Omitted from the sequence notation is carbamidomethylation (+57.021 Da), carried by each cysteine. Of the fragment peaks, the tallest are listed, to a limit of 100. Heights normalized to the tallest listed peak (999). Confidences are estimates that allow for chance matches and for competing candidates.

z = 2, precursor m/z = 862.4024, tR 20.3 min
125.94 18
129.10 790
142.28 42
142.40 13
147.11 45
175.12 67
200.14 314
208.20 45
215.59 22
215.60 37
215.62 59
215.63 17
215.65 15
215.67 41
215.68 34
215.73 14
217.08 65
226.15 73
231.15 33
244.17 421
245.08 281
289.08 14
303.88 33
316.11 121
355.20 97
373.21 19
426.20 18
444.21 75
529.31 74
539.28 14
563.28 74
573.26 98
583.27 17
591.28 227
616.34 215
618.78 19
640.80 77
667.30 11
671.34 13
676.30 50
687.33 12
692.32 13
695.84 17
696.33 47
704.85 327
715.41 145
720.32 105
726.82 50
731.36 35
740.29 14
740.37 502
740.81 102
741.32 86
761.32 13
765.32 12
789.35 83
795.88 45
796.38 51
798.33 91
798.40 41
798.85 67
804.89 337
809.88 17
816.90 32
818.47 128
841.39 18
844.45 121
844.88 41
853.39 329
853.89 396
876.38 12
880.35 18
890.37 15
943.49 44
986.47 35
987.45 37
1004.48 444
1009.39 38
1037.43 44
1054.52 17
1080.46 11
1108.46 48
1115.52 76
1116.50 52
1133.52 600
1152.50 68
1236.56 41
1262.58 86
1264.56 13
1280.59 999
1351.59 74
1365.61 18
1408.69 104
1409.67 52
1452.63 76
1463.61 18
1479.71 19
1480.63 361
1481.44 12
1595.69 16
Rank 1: DEAKFECEVSREPK
ID confidence: almost certain
Runners-up: nothing close
Modified residues: only the fixed ones
Monoisotopic mass: 1722.7883 Da
Protein: Titin (TTN, Q8WZ42)
Assignments: 129.10 y1-H2O, 147.11 y1, 200.14 int(AK), 217.08 a2, 226.15 y2-H2O, 244.17 y2, 245.08 b2, 316.11 b3, 355.20 y3-H2O, 373.21 y3, 426.20 b4-H2O, 444.21 b4, 529.31 y4, 563.28 a5, 573.26 b5-H2O, 591.28 b5, 616.34 y5, 640.80 y10 2+, 667.30 b11-H2O 2+, 676.30 b11 2+, 695.84 y11-H2O 2+, 696.33 y11-NH3 2+, 704.85 y11 2+, 715.41 y6, 720.32 b6, 731.36 y12-H2O 2+, 740.37 y12 2+, 789.35 b13 2+, 795.88 y13-H2O 2+, 796.38 y13-NH3 2+, 804.89 y13 2+, 844.45 y7, 853.39 precursor-H2O 2+, 853.89 precursor-NH3 2+, 880.35 b7, 986.47 y8-H2O, 987.45 y8-NH3, 1004.48 y8, 1009.39 b8, 1080.46 a9, 1108.46 b9, 1115.52 y9-H2O, 1116.50 y9-NH3, 1133.52 y9, 1262.58 y10-H2O, 1280.59 y10, 1351.59 b11, 1408.69 y11, 1452.63 a12, 1463.61 b12-NH3, 1480.63 b12

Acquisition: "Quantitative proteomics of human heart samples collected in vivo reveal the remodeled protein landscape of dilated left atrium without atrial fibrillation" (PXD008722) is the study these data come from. Species of origin: Homo sapiens. Conditions of this sample: material: right atrium biopsy; clinical group: mitral valve regurgitation; fraction: 7. The protease used was trypsin. Instrument and fragmentation method: Q Exactive, HCD.